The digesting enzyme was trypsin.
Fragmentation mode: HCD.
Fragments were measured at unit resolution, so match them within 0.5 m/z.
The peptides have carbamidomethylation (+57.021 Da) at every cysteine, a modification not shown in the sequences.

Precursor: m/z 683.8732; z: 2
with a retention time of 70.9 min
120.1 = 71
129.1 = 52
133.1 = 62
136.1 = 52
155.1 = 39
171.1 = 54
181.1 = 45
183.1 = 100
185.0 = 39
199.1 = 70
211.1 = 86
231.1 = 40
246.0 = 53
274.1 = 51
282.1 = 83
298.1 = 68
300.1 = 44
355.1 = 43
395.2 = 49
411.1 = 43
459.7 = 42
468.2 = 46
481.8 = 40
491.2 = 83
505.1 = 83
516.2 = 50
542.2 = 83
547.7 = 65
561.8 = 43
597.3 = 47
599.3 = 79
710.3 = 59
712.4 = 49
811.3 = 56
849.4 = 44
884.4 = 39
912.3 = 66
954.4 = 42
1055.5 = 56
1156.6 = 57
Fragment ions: {"542.2": "y(4)+", "599.3": "y(5)+ +G", "712.4": "y(6)+ +L", "954.4": "y(8)+ +LE", "1055.5": "y(9)+ +T", "1156.6": "y(10)+ +T", "211.1": "b(2)+ +LP", "395.2": "b(4)-H2O+", "183.1": "a(2)+"}
Interpretation: LPTTLELGHCII
Chance of being right: 99%
Monoisotopic mass: 1365.7326 Da; Precursor mass error: -0.6 ppm; Explained intensity: 26%; Observed mass: 1365.732 Da; Specificity: one end was not made by the enzyme